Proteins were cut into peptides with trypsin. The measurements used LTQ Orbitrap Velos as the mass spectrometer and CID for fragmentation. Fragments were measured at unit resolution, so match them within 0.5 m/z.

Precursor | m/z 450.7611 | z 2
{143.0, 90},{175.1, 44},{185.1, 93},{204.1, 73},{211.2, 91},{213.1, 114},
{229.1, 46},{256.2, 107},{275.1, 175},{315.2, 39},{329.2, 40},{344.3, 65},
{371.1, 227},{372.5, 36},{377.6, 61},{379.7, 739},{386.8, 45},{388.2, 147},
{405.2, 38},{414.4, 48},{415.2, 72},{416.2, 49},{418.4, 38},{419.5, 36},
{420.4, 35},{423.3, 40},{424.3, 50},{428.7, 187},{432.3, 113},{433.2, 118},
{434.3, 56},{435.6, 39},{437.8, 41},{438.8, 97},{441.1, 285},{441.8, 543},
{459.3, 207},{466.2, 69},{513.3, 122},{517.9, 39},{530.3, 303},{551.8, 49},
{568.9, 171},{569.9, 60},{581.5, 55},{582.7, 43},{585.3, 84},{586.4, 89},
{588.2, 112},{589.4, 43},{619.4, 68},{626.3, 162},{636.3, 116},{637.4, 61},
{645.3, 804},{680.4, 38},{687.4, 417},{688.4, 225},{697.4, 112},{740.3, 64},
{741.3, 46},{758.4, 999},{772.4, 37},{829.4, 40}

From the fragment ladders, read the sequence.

The neutral mass of the precursor (m/z 450.7611, 2+) is 899.508 Da.

y fragments, read from the C-terminus, starting with one water and one proton (19.018):
y2 275.1: +256.1 = perhaps K/Q + K/Q
y4 459.3: +184.2 = possibly A + L/I, or P + S
y5 530.3: +71.0 = A
y6 645.3: +115.0 = D
y7 758.4: +113.1 = L/I
y8 829.4: +71.0 = A
End of the y ladder to MH+: 71.1 = A

b series from the N-terminal end, starting value H+ (1.007):
b2 143.0: +142.0 = perhaps A + A
b3 256.2: +113.2 = L/I
b4 371.1: +114.9 = D
b ion 626.3: +255.2 = possibly R + V
Difference between MH+ less water and the last b ion: 256.2 = perhaps K/Q + K/Q

These steps get as far as AALDA(184.2 Da)(256.1 Da), leaving the gaps open. L stands for leucine or isoleucine, which have the same mass.

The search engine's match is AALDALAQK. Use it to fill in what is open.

184.2 Da is LA, whose residues add up to 184.121.
256.1 Da is QK, whose residues add up to 256.154.
Its calculated mass is 899.508 Da, and the precursor gives 899.508.

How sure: firm
Fragment ions: y7 = 758.4, y6 = 645.3, y7^2+ = 379.7, parent-18^2+ = 441.8, y5 = 530.3, b4 = 371.1, y4 = 459.3, y2 = 275.1, b7 = 626.3, y5-17 = 513.3, b3 = 256.2, b2 = 143.0, y8^2+ = 415.2, y7-18 = 740.3, b5-18 = 424.3, y8 = 829.4, y3-17 = 329.2